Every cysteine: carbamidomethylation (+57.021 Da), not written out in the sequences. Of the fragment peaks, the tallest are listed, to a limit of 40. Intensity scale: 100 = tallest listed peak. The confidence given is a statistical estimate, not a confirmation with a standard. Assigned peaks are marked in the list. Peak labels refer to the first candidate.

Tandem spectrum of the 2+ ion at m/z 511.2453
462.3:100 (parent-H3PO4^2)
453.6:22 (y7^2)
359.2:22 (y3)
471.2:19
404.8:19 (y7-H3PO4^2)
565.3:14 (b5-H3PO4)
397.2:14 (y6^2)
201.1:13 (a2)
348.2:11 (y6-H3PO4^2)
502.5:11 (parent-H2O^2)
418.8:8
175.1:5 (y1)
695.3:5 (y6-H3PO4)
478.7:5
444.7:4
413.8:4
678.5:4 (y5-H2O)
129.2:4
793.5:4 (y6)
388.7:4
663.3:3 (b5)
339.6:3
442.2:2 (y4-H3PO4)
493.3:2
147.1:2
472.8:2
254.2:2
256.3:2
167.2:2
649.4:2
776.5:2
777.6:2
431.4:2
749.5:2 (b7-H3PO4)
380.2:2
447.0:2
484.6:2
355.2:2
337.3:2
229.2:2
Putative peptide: DIPRT(ph)PSR
Match probability: 98%
Intensity explained: 76% | From protein: Serine/arginine repetitive matrix protein 2 (SRRM2, Q9UQ35) | Protein positions: 1468-1475 | Species: Homo sapiens | Observed mass: 1020.476 Da | Residues the ladder does not order: P3-T5, P6-S7

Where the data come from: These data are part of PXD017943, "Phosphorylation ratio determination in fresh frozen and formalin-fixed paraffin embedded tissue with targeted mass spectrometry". Organism of origin: Homo sapiens. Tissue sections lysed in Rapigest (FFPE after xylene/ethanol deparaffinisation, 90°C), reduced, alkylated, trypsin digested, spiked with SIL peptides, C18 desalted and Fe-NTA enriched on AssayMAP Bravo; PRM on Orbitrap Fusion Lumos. The measurements were made on Orbitrap Fusion Lumos. Fragment m/z values are accurate only to about 0.5.